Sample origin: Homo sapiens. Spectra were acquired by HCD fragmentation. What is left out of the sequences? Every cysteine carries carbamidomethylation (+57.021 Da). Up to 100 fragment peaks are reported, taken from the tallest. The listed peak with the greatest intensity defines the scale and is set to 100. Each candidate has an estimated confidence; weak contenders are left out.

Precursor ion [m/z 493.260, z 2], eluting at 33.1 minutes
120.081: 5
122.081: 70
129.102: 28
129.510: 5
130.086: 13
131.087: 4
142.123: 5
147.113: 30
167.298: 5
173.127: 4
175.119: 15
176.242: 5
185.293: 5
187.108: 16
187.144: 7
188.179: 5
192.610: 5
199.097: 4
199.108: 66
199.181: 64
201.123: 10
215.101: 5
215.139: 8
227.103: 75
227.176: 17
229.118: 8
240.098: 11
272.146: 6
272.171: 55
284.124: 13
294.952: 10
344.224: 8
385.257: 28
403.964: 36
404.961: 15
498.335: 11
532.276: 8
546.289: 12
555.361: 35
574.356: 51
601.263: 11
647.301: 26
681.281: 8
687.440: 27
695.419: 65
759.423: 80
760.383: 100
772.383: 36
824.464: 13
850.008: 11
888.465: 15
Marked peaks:
  175.119 y1 +R
  272.171 y2 +P
  385.257 y3 +I
  498.335 y4 +I
  555.361 y5 +G
  759.423 y7 +GM(ox)
  888.465 y8 +E
  227.103 b2 +PE
  284.124 b3 +G
  601.263 b6 +M(ox)GI
  695.419 y7-CH4SO
  824.464 y8-CH4SO
  199.108 a2
Possible peptides:
1. PEGM(ox)GIIPR (secure)
PTMs: oxidation on M4; Formula: C42H72N12O13S; Share of listed intensity explained: 41%